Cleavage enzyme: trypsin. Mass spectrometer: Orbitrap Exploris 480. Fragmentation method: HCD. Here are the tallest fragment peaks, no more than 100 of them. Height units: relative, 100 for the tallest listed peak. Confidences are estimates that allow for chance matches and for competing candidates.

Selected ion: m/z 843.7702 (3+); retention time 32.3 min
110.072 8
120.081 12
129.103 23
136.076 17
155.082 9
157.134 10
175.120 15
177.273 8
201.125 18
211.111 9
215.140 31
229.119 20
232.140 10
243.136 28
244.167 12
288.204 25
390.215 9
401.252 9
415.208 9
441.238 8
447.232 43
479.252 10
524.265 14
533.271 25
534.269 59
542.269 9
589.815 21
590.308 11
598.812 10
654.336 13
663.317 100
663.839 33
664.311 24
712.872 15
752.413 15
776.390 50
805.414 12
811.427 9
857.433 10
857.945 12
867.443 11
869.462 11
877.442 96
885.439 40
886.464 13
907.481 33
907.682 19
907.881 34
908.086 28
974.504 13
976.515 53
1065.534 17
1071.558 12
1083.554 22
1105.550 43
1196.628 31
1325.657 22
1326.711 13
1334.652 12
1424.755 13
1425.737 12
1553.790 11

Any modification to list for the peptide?
No modifications to list.

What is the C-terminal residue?
Arginine, written R.

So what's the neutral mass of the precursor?
The calculation (m/z − 1.00728) × 3 returns 2528.289 Da.

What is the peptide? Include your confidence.
EILDSRGNPTIEVEVTLESGASGR
Assignment confidence: 99%

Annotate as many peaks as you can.
175.120  y1
232.140  y2
390.215  y4
447.232  y5
534.269  y6
663.317  y7
776.390  y8
877.442  y9
976.515  y10
1105.550  y11
243.136  b2
885.439  b8
1083.554  b10
542.269  b10++
1196.628  b11
598.812  b11++
1325.657  b12
1424.755  b13
712.872  b13++
1553.790  b14
867.443  b8-H2O
1065.534  b10-H2O
533.271  b10-H2O++
589.815  b11-H2O++
590.308  b11-NH3++
654.336  b12-H2O++
215.140  a2
201.125  int(VT)
229.119  int(LD)
415.208  int(SRGN)
441.238  int(PTIE)

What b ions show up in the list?
b2, b8, b10, b11, b12, b13 and b14.

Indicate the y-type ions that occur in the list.
y1, y2, y4, y5, y6, y7, y8, y9, y10 and y11.

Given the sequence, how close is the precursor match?
Since the calculated m/z is 843.7646, the error works out to +6.7 ppm.

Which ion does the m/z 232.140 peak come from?
The annotation at m/z 232.140 is y2, which stands for the last 2 residues (GR), charge 1+.